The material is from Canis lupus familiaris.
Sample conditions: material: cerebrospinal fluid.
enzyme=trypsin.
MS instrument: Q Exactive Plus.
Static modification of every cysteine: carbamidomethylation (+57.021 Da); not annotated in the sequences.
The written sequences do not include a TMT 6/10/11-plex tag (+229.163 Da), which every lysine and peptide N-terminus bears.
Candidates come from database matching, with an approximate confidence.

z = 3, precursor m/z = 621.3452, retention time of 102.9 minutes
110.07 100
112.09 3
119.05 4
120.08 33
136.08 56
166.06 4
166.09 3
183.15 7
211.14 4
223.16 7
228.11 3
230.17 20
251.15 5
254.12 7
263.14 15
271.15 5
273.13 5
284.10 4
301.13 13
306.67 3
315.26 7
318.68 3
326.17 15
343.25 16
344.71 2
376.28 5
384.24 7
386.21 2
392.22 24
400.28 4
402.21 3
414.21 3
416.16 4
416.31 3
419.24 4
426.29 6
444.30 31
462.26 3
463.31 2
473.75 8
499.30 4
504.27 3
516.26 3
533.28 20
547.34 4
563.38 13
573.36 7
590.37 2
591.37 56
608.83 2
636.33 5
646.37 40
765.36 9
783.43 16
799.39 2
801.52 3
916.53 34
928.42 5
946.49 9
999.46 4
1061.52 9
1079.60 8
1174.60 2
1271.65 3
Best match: LTFPLDYHLNRPF
Match confidence: 99%
Modified residues: only the fixed ones | Chemical formula: C87[13C]4H133N20[15N]O21 | Calculated mass: 1861.0089 Da | Taxon: Canis lupus | Measured neutral mass: 1861.014 Da
Identified fragments:
* 110.07 = immonium H
* 591.37 = b3
* 136.08 = immonium Y
* 646.37 = y5
* 916.53 = b6
* 120.08 = immonium F
* 444.30 = b2
* 392.22 = y6^2
* 533.28 = y4
* 230.17 = tag ion
* 783.43 = y6
* 343.25 = b1
* 263.14 = y2
* 326.17 = int. PLD
* 563.38 = a3
* 301.13 = int. YH
* 1061.52 = y8
* 946.49 = y7
* 473.75 = y7^2
* 1079.60 = b7
* 384.24 = int. LNR
* 223.16 = int. HL-CO
* 573.36 = b3-H2O
* 315.26 = a1
* 183.15 = int. PL-CO
* 426.29 = b2-H2O
* 271.15 = int. NR
* 251.15 = int. HL
* 273.13 = int. YH-CO
* 636.33 = y10^2
* 416.16 = int. DYH
* 419.24 = y3
* 211.14 = int. PL
* 112.09 = immonium R-NH3
* 402.21 = y3-NH3
* 166.09 = y1
* 1271.65 = y10
* 416.31 = a2
* 516.26 = y4-NH3
* 414.21 = int. YHL
* 608.83 = b8^2
* 1174.60 = y9